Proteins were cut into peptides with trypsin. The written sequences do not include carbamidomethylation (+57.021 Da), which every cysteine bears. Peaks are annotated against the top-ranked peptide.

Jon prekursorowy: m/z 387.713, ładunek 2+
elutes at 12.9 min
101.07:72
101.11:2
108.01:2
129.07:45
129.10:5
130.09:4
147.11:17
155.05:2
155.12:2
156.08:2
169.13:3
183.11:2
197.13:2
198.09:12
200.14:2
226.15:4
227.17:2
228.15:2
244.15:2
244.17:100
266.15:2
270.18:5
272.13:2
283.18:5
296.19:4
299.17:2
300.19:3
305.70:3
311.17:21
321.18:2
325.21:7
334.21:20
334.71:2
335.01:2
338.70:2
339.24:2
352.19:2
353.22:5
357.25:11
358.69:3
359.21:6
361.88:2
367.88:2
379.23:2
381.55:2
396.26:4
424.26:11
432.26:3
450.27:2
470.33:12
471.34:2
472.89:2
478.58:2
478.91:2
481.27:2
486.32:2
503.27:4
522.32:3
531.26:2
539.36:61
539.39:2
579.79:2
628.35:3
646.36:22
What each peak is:
mz,ion
101.07,a1
101.11,imm K
130.09,y1-NH3
147.11,y1
226.15,y2-H2O
244.17,y2
266.15,y5-H2O++
531.26,b5
628.35,y6-H2O
646.36,y6
Proposed peptide: QPGFTPK
ID confidence: moderate